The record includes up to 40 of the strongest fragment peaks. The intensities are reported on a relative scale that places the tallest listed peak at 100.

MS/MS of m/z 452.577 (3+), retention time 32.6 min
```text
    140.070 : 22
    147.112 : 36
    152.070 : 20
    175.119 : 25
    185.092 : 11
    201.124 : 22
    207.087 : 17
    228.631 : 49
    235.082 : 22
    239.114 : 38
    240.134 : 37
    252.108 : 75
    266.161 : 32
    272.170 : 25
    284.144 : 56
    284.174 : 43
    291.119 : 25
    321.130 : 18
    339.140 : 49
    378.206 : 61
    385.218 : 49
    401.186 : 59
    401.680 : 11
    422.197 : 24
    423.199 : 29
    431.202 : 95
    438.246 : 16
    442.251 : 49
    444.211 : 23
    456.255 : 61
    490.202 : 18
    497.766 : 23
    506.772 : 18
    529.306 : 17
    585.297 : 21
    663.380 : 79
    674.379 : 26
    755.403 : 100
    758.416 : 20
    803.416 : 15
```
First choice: ETIEKPEEKPR - very strong, 99%
Share of listed intensity explained: 22% | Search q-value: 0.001 | Observed mass: 1354.709 Da | Stretches of unproven order: E1-I3, P6-E7, E8-K9
Identified fragments:
```text
    140.070 : 22 "none"
    147.112 : 36 "none"
    152.070 : 20 "none"
    175.119 : 25 "y1"
    185.092 : 11 "none"
    201.124 : 22 "none"
    207.087 : 17 "none"
    228.631 : 49 "none"
    235.082 : 22 "none"
    239.114 : 38 "none"
    240.134 : 37 "none"
    252.108 : 75 "none"
    266.161 : 32 "none"
    272.170 : 25 "y2"
    284.144 : 56 "none"
    284.174 : 43 "none"
    291.119 : 25 "none"
    321.130 : 18 "none"
    339.140 : 49 "none"
    378.206 : 61 "y6^2"
    385.218 : 49 "none"
    401.186 : 59 "none"
    401.680 : 11 "none"
    422.197 : 24 "none"
    423.199 : 29 "none"
    431.202 : 95 "none"
    438.246 : 16 "none"
    442.251 : 49 "y7^2"
    444.211 : 23 "none"
    456.255 : 61 "none"
    490.202 : 18 "none"
    497.766 : 23 "y8-18^2"
    506.772 : 18 "y8^2"
    529.306 : 17 "y4"
    585.297 : 21 "none"
    663.380 : 79 "none"
    674.379 : 26 "none"
    755.403 : 100 "y6"
    758.416 : 20 "none"
    803.416 : 15 "none"
```

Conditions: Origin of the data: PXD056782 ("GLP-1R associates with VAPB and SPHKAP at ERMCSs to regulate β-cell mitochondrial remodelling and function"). The sample is from Rattus norvegicus. Protease for the digest: trypsin. These are HCD spectra acquired on Q Exactive.